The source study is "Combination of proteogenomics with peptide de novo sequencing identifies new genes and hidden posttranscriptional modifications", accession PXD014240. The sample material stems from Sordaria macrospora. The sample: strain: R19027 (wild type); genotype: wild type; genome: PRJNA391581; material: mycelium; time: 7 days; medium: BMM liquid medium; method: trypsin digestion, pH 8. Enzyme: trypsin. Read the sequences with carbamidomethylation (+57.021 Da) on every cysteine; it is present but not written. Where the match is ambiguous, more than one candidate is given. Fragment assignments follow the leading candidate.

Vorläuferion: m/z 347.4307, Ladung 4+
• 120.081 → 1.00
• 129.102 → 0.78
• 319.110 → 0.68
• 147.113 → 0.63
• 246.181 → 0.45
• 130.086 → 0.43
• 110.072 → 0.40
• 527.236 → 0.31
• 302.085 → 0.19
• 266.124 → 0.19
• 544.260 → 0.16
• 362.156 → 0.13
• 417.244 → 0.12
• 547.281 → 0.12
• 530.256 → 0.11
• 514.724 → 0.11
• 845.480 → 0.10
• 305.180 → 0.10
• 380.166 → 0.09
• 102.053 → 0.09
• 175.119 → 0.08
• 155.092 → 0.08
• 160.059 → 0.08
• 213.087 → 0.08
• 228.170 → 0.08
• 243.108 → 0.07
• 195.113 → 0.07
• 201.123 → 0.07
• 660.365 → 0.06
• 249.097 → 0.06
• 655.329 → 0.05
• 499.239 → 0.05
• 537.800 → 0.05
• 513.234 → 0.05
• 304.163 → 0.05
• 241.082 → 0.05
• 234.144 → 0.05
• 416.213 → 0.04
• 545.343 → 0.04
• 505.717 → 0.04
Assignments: 147.113 -> y1; 246.181 -> y2; 266.124 -> b2; 380.166 -> b3; 527.236 -> b4; 655.329 -> b5; 514.724 -> b8++; 129.102 -> y1-H2O; 130.086 -> y1-NH3; 228.170 -> y2-H2O; 249.097 -> b2-NH3; 362.156 -> b3-H2O; 505.717 -> b8-H2O++; 499.239 -> a4; 243.108 -> QN internal; 110.072 -> Imm-H; 120.081 -> Imm-F
Best match: HQNFKEEDIVK
How sure: 99%
Next best: none
Modified residues: none; Elemental formula: C61H95N17O20; Theoretical neutral mass: 1385.6939 Da; Error: -0.2 ppm; Protein match: Uncharacterized protein (SMACR_07978, A0A8S8ZTL5); Residues: 70-80; Species: Sordaria macrospora; Precursor neutral mass: 1385.694 Da; Peptide ends: one end was not made by the enzyme; Stretches of unproven order: H1-Q2, E6-D8